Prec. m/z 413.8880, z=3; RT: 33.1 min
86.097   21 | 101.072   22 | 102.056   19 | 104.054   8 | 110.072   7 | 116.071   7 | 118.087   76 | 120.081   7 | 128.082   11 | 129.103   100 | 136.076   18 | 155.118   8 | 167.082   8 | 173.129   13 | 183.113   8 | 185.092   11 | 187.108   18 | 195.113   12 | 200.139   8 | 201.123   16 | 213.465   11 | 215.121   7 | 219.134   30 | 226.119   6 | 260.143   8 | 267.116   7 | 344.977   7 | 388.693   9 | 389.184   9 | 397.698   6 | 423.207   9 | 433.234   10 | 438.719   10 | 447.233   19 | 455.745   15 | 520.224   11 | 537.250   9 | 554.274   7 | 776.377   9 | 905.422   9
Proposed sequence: KMYNKEVQTV
Match probability: 99%
Next best: nothing close
Chemical formula: C54H90N14O17S
Error: +7.5 ppm
Matched intensity: 47%
Bonds covered: 7 of 9
Taxon: Homo sapiens
Precursor neutral mass: 1238.642 Da
Residues whose order the peaks leave open: K1-M2, K5-E6
Peaks accounted for: 118.087 is y1 | 219.134 is y2 | 260.143 is b2 | 423.207 is b3 | 537.250 is b4 | 397.698 is b6^2 | 447.233 is b7^2 | 201.123 is y2-18 | 520.224 is b4-17 | 776.377 is b6-18 | 388.693 is b6-18^2 | 389.184 is b6-17^2 | 438.719 is b7-17^2 | 101.072 is Imm-Q | 102.056 is Imm-E | 104.054 is Imm-M | 136.076 is Imm-Y

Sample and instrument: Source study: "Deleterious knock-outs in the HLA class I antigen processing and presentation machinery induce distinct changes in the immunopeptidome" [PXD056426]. Biological source: Homo sapiens. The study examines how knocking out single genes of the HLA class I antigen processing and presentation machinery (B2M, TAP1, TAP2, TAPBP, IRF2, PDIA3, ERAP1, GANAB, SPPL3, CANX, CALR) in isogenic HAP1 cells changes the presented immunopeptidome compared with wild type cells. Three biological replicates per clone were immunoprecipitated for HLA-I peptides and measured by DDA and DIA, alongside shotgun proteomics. Experimental condition: strain: HAP1; material: cultured cells; extract: HLA class I immunopeptides (W6/32 immunoprecipitation). No protease was used to prepare these peptides. Instrument = Q Exactive HF; fragmentation = HCD.